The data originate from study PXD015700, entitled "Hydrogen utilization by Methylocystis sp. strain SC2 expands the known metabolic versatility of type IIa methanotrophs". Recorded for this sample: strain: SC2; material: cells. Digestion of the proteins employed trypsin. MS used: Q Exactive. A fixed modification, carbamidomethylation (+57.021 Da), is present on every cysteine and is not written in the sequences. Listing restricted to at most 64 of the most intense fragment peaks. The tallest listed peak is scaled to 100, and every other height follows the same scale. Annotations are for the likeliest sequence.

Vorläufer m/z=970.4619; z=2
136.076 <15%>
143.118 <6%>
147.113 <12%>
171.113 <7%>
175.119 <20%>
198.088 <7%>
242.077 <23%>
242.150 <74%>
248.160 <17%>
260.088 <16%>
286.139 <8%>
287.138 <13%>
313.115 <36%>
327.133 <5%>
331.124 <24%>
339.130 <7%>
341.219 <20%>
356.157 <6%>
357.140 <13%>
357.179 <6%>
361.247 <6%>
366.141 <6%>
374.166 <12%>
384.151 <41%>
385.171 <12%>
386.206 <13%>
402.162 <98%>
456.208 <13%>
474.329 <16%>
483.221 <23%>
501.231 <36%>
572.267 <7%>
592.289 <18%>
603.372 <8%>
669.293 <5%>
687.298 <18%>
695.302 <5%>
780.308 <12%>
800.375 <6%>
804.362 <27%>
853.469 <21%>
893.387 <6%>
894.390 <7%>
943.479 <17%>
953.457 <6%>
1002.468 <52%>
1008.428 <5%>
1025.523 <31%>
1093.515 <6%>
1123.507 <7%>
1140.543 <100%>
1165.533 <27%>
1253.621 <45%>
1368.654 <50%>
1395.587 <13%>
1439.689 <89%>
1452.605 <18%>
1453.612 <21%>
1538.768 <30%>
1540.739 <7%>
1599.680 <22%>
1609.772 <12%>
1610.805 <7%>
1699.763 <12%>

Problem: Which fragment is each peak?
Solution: [(136.076, "immonium Y"), (143.118, "internal AV-CO"), (147.113, "y(1)+"), (171.113, "internal AV"), (242.077, "b(3)-H2O+"), (248.160, "y(2)+"), (260.088, "b(3)+"), (286.139, "internal VAD"), (287.138, "internal GSAA"), (313.115, "b(4)-H2O+"), (331.124, "b(4)+"), (357.179, "internal AVAD"), (361.247, "y(3)+"), (374.166, "a(5)+"), (384.151, "b(5)-H2O+"), (402.162, "b(5)+"), (474.329, "y(4)+"), (483.221, "b(6)-H2O+"), (501.231, "b(6)+"), (572.267, "b(7)+"), (603.372, "y(5)+"), (669.293, "b(8)-H2O+"), (687.298, "b(8)+"), (800.375, "b(9)+"), (853.469, "y(7)+"), (1025.523, "y(9)+"), (1123.507, "y(10)-NH3+"), (1140.543, "y(10)+"), (1253.621, "y(11)+"), (1368.654, "y(12)+"), (1439.689, "y(13)+"), (1538.768, "y(14)+")]

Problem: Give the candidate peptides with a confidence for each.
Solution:
1) DGSAAVADIDGDSYELITK | 99%
Probably mixed in: LQVFGDDYPTPDGTCVR/2 at m/z 970.45, with y(1)+ 175.119, b(2)+ 242.150, b(3)+ 341.219, y(5)+ 592.289, y(7)+ 804.362, y(9)+ 1002.468, y(10)+ 1165.533, y(12)+ 1395.587, y(13)+ 1452.605, y(14)+ 1599.680